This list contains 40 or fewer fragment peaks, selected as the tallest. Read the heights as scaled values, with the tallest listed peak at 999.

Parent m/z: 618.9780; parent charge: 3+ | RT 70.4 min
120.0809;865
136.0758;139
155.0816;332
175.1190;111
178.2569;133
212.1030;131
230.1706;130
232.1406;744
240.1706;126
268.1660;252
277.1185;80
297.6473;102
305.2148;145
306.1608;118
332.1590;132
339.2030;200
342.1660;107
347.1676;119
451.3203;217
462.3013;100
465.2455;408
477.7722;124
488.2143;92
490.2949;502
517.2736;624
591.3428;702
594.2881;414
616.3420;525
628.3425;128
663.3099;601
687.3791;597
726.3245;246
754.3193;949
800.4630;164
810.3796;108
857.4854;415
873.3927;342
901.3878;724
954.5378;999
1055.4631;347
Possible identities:
1. [TMTpro]-C[Carbamidomethyl]EC[Carbamidomethyl]FPGLAVGLDGR 0.99
Theoretical neutral mass: 1853.9089 Da; Error: +1.8 ppm; Intensity explained: 73%; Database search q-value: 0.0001; Protein match: Fibrillin-1 (Fbn1, Q61554); Position in protein: 639-652; Observed mass: 1853.912 Da; Residues the ladder does not order: G10-L11
Annotation:
175.1190 y1
232.1406 y2
347.1676 y3
517.2736 y5
616.3420 y6
687.3791 y7
800.4630 y8
857.4854 y9
954.5378 y10
477.7722 y10 2+
465.2455 b1
594.2881 b2
754.3193 b3
901.3878 b4
1055.4631 b6
726.3245 a3
873.3927 a4
155.0816 int. PG
268.1660 int. PGL
339.2030 int. PGLA
120.0809 F immonium
305.2148 tag ion

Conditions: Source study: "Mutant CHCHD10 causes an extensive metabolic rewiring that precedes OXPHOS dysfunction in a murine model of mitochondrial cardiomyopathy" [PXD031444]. The sample originates from Mus musculus. Recorded for this sample: material: heart. Proteolysis was carried out with trypsin. Instrument = Orbitrap Fusion Lumos; fragmentation = HCD.